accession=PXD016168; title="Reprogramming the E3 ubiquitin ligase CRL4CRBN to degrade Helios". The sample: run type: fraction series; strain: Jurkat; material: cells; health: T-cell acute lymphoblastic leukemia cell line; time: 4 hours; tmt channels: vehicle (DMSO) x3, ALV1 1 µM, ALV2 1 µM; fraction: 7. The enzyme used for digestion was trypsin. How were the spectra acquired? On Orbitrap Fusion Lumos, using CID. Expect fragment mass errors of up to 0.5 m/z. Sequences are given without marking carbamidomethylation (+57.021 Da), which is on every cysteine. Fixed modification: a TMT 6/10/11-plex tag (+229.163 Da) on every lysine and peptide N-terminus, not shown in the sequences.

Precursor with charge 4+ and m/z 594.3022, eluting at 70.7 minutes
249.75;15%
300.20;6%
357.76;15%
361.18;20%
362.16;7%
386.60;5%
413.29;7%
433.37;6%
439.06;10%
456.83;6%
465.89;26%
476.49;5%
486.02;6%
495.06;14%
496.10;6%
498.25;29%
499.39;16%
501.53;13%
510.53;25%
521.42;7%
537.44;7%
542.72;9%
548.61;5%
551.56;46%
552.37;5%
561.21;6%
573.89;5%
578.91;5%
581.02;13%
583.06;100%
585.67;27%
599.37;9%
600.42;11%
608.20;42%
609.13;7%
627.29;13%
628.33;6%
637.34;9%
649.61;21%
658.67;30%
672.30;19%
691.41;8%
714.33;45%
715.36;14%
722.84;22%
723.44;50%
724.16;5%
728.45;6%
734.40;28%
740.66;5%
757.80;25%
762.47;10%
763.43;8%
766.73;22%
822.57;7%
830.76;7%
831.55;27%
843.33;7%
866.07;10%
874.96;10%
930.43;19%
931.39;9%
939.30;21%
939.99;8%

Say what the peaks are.
551.56 b7^2, 714.33 y6, 608.20 b8^2, 658.67 b9^2, 498.25 y4, 465.89 y8^2, 766.73 b11^2, 722.84 b10^2, 649.61 b9-H2O^2, 939.30 b14^2, 361.18 y3, 930.43 y8, 672.30 b15^3, 357.76 y6^2, 249.75 y4^2, 495.06 b6^2, 715.36 y6 M+1, 627.29 y5, 581.02 y10^2, 874.96 b13^2, 637.34 y11^2, 931.39 y8 M+1, 843.33 y7, 362.16 y3 M+1, 628.33 y5 M+1

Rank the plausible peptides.
RPEFQTLLTESESEHGER - 99%

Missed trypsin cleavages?
Zero missed sites.

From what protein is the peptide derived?
EPM2A-interacting protein 1 (EPM2AIP1, Q7L775), residues 315 to 332.

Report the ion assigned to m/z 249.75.
At m/z 249.75: y4^2, corresponding to the last 4 residues (HGER), charge 2+.